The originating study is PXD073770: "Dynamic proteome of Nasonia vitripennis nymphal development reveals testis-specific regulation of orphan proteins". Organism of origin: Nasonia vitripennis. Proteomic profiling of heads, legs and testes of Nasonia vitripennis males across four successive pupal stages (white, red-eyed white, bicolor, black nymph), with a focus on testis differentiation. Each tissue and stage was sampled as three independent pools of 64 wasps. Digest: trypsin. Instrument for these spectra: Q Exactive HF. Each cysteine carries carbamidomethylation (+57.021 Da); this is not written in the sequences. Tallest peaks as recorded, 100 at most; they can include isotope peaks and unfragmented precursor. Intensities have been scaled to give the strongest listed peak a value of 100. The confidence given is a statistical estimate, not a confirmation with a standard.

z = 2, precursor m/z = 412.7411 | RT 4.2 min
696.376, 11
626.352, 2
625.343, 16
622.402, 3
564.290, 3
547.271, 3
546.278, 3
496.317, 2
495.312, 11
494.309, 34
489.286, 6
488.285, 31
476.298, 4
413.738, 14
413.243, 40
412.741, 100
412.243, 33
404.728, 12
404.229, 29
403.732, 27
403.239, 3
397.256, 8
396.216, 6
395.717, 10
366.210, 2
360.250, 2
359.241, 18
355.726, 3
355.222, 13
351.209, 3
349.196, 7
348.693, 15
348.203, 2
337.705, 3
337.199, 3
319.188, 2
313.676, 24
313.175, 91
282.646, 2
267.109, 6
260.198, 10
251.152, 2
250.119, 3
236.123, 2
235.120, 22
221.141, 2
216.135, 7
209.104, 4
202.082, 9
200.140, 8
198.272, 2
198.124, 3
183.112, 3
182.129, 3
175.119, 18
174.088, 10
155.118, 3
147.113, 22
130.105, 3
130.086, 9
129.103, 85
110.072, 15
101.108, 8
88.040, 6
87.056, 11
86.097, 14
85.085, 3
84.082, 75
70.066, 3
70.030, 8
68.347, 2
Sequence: KAHEAIR
Certainty: secure, 99%
Runners-up: none
PTMs: none; Molecular formula: C35H61N13O10; Monoisotopic mass: 823.4664 Da; Source protein: Large ribosomal subunit protein uL18 (A0A7M7GB40); Organism: Nasonia vitripennis; Neutral mass: 823.468 Da; Order taken from the database: A5-I6
Assignments: 84.082 -> imm K-NH3; 85.085 -> imm K-NH3 13C; 86.097 -> imm L/I; 101.108 -> a1; 110.072 -> imm H; 175.119 -> y1; 182.129 -> b2-H2O; 183.112 -> b2-NH3; 200.140 -> b2; 209.104 -> int AH; 267.109 -> int HE; 313.175 -> y5 2+; 313.676 -> y5 2+ 13C; 319.188 -> b3-H2O; 337.199 -> b3; 348.693 -> y6 2+; 349.196 -> y6 2+ 13C; 359.241 -> y3; 403.732 -> p-H2O 2+; 404.229 -> p-NH3 2+; 404.728 -> p-NH3 2+ 13C; 412.741 -> p 2+; 413.243 -> p 2+ 13C; 488.285 -> y4; 489.286 -> y4 13C; 625.343 -> y5; 626.352 -> y5 13C; 696.376 -> y6
Likely interfering peptide: NSKPHIK (2+, m/z 412.24): 147.113 -> y1; 202.082 -> b2; 260.198 -> y2; 397.256 -> y3; 494.309 -> y4; 564.290 -> b5; 622.402 -> y5